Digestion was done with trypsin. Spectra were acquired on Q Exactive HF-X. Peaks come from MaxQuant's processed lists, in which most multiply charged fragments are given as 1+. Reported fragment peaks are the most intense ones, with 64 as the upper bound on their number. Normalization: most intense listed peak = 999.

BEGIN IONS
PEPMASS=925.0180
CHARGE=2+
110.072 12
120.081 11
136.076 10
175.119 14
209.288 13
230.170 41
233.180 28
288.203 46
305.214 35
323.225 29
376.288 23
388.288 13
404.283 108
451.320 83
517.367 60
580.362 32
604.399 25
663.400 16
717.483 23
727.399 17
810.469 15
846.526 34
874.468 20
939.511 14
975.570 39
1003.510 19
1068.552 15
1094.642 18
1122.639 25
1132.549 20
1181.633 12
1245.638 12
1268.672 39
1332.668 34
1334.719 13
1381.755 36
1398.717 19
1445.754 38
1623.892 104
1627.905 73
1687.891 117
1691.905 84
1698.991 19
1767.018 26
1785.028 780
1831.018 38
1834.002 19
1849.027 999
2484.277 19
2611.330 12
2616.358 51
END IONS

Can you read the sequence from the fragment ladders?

The precursor m/z of 925.0180 at charge 2+ translates to a neutral mass of 1848.021 Da.

y fragments, read from the C-terminus, starting with one water and one proton (19.018):
y1 451.320: +432.302 = K(+304.21)
y2 580.362: +129.042 = E
y3 727.399: +147.037 = M(+15.99)
y4 874.468: +147.069 = F
y5 1003.510: +129.042 = E
y6 1132.549: +129.039 = E
y7 1245.638: +113.089 = L/I
y8 1332.668: +87.030 = S
y9 1445.754: +113.086 = L/I
From the final y ion to the full peptide (MH+): 403.27 = V with the terminal +304.21

b series, N-terminal residue first, counted from a proton (1.007):
b1 404.283: +403.276 = V with the terminal +304.21
b2 517.367: +113.084 = L/I
b3 604.399: +87.032 = S
b4 717.483: +113.084 = L/I
b5 846.526: +129.043 = E
b6 975.570: +129.044 = E
b7 1122.639: +147.069 = F
b9 1398.717: +276.078 = a gap, perhaps E + M(+15.99)
Remaining mass between the last b ion and MH+ - H2O: 432.30 = K(+304.21)

The peptide [+304.2071]-VISLEEFM[+15.9949]EK[+304.2071] is the match, with a theoretical mass of 1848.020 Da. The ladders do not distinguish L from I.

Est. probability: 99%
Matched peaks:
451.32: y1+
580.36: y2+
727.40: y3+
874.47: y4+
1003.51: y5+
1132.55: y6+
1245.64: y7+
1332.67: y8+
1445.75: y9+
404.28: b1+
517.37: b2+
604.40: b3+
717.48: b4+
846.53: b5+
975.57: b6+
1122.64: b7+
1398.72: b9+
663.40: y3-CH4SO+
810.47: y4-CH4SO+
939.51: y5-CH4SO+
1068.55: y6-CH4SO+
1181.63: y7-CH4SO+
1268.67: y8-CH4SO+
1381.76: y9-CH4SO+
1334.72: b9-CH4SO+
376.29: a1+
1094.64: a7+
1849.03: prec+
120.08: imm. F
305.21: cleaved tag